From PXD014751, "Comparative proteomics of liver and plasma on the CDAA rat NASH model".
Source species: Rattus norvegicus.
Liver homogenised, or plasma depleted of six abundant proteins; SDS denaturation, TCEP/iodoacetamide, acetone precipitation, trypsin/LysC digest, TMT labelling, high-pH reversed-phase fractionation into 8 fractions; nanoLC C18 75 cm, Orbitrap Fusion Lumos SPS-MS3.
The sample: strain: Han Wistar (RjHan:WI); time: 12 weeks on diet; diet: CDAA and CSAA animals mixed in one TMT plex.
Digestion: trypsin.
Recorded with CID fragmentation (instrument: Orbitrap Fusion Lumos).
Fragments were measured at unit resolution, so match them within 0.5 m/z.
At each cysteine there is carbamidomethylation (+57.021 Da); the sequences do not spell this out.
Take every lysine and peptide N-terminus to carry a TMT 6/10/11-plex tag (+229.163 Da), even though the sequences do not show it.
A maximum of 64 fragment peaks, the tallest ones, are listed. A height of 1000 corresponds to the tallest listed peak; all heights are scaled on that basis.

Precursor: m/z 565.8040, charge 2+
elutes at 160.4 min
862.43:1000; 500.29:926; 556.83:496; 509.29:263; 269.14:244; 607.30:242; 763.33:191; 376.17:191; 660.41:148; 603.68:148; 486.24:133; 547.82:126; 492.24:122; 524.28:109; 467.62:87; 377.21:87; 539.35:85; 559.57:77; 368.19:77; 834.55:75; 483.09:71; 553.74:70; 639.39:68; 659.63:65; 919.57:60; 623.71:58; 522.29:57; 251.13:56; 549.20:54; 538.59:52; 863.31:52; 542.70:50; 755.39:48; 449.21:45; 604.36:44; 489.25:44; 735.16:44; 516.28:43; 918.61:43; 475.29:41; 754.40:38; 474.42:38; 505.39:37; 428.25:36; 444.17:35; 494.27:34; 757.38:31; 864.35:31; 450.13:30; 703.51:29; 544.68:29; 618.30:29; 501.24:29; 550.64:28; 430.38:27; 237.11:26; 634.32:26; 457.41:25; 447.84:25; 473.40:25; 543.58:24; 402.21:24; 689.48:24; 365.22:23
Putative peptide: FDDGVVHL, 0.99
Modifications: only the fixed ones; Molecular formula: C49[13C]4H80N11[15N]O15; Calculated monoisotopic mass: 1129.5971 Da; Mass error: -3.2 ppm; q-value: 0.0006; Protein: sphingosine kinase (Sphk2, A6JB73); Location: 524-531; Observed mass: 1129.593 Da; Order taken from the database: G4-V5
Annotation:
m/z 251.13: y2-H2O
m/z 269.14: y2
m/z 368.19: y3
m/z 377.21: b1
m/z 492.24: b2
m/z 500.29: b7^2+
m/z 524.28: y5
m/z 556.83: p-H2O^2+
m/z 607.30: b3
m/z 639.39: y6
m/z 754.40: y7
m/z 763.33: b5
m/z 862.43: b6
m/z 863.31: b6 isotope